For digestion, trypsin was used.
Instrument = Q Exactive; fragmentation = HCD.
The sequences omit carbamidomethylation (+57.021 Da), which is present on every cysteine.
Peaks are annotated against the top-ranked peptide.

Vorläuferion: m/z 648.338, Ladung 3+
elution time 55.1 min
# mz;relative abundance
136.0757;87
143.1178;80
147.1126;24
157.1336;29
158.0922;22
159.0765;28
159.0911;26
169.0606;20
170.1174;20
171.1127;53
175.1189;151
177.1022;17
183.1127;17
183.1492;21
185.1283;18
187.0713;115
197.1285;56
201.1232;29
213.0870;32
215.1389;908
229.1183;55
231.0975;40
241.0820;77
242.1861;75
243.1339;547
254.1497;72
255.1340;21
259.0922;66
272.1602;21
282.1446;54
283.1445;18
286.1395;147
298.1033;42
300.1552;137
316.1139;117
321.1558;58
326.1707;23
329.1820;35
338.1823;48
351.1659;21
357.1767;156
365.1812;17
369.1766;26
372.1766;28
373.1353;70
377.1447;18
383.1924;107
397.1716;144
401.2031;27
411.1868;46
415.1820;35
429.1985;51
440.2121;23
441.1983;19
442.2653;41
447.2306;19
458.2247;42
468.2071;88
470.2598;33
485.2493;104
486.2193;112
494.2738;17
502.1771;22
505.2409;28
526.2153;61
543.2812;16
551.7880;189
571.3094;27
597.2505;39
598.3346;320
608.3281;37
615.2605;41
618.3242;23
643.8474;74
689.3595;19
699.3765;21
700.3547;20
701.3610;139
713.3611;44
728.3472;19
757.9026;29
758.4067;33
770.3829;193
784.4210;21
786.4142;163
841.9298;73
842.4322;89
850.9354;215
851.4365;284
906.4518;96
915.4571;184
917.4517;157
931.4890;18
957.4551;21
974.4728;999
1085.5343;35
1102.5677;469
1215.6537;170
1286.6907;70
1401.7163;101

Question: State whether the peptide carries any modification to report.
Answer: Modifications to report: none.

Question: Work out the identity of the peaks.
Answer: {"y8": 974.4728, "a2": 215.1389, "b2": 243.1339, "y9": 1102.5677, "y4": 598.3346, "y15++ 13C": 851.4365, "y15++": 850.9354, "y6": 770.3829, "y9++": 551.7880, "y16++": 915.4571, "y10": 1215.6537, "y14++": 786.4142, "y7": 917.4517, "GIDA internal": 357.1767, "y1": 175.1189, "GID internal": 286.1395, "y12++": 701.3610, "EGI internal": 300.1552, "EEG internal": 316.1139, "EG internal": 187.0713, "y3": 485.2493, "y12": 1401.7163, "y16-H2O++": 906.4518, "y15-H2O++ 13C": 842.4322, "Imm-Y": 136.0757, "GI-CO internal": 143.1178, "EE-H2O internal": 241.0820, "LK internal": 242.1861, "y11++": 643.8474, "y15-H2O++": 841.9298, "y11": 1286.6907, "EE internal": 259.0922, "y2-NH3": 321.1558, "ID internal": 229.1183, "EGI-H2O internal": 282.1446, "GI internal": 171.1127, "b4": 429.1985, "y2": 338.1823, "b4-H2O": 411.1868, "y5": 713.3611, "EEG-H2O internal": 298.1033, "EE-CO internal": 231.0975, "y10++": 608.3281, "EGID internal": 415.1820, "y9-NH3": 1085.5343, "y13++ 13C": 758.4067, "y13++": 757.9026, "AL-CO internal": 157.1336, "ID-CO internal": 201.1232, "EG-CO internal": 159.0765, "b3": 372.1766, "a4": 401.2031, "y1-NH3": 158.0922, "y8-NH3": 957.4551, "EG-H2O internal": 169.0606, "a7": 700.3547, "b7": 728.3472, "GFGD internal": 377.1447, "AL internal": 185.1283}

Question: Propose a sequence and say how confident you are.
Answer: IEEGIDALKGFGDIFYR [very high, 99%]

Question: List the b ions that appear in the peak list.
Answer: b2, b3, b4 and b7.

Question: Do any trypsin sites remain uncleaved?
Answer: 1, C-terminal to K9.